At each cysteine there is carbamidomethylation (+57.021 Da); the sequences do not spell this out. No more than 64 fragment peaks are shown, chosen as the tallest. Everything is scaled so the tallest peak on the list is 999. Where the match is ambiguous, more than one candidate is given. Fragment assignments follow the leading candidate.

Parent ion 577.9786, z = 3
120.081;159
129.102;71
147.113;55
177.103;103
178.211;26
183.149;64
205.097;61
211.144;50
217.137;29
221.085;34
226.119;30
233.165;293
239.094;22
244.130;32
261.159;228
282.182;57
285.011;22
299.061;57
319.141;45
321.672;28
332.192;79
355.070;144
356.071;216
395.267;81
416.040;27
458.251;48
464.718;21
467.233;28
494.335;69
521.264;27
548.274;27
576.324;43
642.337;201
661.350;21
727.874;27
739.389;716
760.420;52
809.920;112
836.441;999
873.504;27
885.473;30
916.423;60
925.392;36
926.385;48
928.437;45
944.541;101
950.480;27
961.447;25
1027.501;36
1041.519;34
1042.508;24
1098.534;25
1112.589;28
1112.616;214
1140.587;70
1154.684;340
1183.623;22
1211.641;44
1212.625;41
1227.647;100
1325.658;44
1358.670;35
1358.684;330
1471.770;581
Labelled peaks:
| m/z | ion |
|---|---|
| 120.081 | imm F |
| 129.102 | y1-H2O |
| 147.113 | y1 |
| 233.165 | a2 |
| 244.130 | y2-NH3 |
| 261.159 | b2 |
| 332.192 | y3 |
| 642.337 | b12-H2O^2+ |
| 727.874 | b14-NH3^2+ |
| 809.920 | y15^2+ |
| 885.473 | y9 |
| 1112.616 | y11 |
| 1212.625 | b11-H2O |
| 1227.647 | y12 |
| 1358.684 | y13 |
| 1471.770 | b14 |
Putative peptide: LFIMDARPTANAVANK (prob. 99%)
Molecular formula: C76H126N22O22S
Precursor error: +0.1 ppm
Explained intensity: 38%
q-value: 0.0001

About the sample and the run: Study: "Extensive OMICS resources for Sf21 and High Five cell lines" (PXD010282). The study covers Spodoptera frugiperda and Trichoplusia ni. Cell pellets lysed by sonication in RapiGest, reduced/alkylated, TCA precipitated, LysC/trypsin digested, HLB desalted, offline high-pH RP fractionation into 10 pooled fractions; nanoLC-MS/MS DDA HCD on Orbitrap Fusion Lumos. The sample: strain: High Five; material: cells; extract: tryptic peptides, high pH reversed-phase prefractionated; method: MaxQuant Andromeda peak list, HCD FTMS. Proteins were proteolysed with trypsin. Fragment m/z values are singly charged equivalents where a charge could be assigned, and as recorded otherwise.